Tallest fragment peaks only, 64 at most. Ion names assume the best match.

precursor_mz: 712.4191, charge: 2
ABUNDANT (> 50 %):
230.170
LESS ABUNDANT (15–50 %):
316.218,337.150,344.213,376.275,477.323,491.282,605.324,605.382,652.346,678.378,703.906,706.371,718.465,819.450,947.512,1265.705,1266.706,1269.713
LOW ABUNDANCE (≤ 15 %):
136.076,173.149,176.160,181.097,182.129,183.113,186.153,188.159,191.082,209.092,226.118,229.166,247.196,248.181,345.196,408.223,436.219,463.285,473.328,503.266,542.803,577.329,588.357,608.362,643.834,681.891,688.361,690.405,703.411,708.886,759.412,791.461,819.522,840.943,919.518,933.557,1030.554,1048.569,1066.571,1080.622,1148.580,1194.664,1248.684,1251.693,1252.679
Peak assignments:
y1 +K(tmt)	376.275
y2 +T	477.323
y3 +Q	605.382
y4 +L	718.465
y6 +NT	933.557
y7 +F	1080.622
b1 +(tmt)-N	344.213
b2 +F	491.282
b3 +N	605.324
b4 +T	706.371
b5 +L	819.450
b6 +Q	947.512
b7 +T	1048.569
y3-NH3	588.357
b4-H2O	688.361
b7-H2O	1030.554
a1	316.218
a2	463.285
a3	577.329
a4	678.378
a5	791.461
a6	919.518
precursor-H2O²⁺	703.411
precursor-NH3²⁺	703.906
whole tag	230.170
Assignment: (tmt)-NFNTLQTK(tmt)
Confidence: 99%
Alternatives: -
PTMs: a TMT 6/10/11-plex tag on the N-terminus and a TMT 6/10/11-plex tag on K8; Elemental formula: C58[13C]8H108N14[15N]2O18; Calculated mass: 1422.8237 Da; Precursor mass error: -0.0 ppm; Explained intensity: 61%; Neutral mass: 1422.824 Da; Cleavage: one end was not made by the enzyme; Stretches of unproven order: none

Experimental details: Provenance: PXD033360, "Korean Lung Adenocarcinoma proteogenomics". The sample was sourced from Homo sapiens. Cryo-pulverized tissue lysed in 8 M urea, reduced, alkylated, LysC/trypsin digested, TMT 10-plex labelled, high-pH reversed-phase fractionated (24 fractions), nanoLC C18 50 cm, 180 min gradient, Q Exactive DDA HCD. Sample details: material: lung tissue; clinical group: never-smoker lung adenocarcinoma without EGFR or ALK alteration; extract: tryptic peptides, high-pH reversed-phase fraction, global proteome; fraction: 15. The protease used was trypsin. MS/MS on Q Exactive, fragmentation by HCD.